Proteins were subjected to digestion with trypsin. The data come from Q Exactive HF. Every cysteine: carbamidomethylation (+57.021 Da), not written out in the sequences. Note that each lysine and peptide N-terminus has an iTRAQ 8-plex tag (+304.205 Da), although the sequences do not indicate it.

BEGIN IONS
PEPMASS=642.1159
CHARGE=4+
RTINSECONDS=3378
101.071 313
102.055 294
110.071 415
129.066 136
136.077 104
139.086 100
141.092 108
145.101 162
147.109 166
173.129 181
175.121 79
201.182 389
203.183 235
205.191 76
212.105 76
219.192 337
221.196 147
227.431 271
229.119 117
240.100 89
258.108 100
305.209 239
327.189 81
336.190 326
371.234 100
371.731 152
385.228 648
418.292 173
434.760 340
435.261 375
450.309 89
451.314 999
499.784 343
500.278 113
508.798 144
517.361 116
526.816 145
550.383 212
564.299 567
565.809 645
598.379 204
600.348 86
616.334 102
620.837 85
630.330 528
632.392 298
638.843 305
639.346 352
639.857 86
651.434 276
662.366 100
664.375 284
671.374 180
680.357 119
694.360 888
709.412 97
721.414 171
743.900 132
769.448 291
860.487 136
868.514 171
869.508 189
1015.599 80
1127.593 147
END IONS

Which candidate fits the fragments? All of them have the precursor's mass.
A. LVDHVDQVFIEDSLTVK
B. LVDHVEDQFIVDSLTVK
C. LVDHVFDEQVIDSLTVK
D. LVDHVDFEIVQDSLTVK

Option C: LVDHVFDEQVIDSLTVK. Matched b and y ions: 10 for A, 12 for B, 15 for C and 12 for D.

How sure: 0.99
Assigned peaks:
ion	m/z
y(1)	451.314
y(2)	550.383
y(3)	651.434
b(1)	418.292
b(2)	517.361
b(3)	632.392
b(4)	769.448
b(4) 2+	385.228
b(5)	868.514
b(5) 2+	434.760
b(6)	1015.599
b(7) 2+	565.809
b(8) 2+	630.330
b(9) 2+	694.360
b(10) 2+	743.900
y(10)-H2O 2+	709.412
internal-ID	229.119
internal-EQ	258.108
immonium Q	101.071
immonium E	102.055
immonium H	110.071
whole tag	305.209
b(5) 2+ M+1	435.261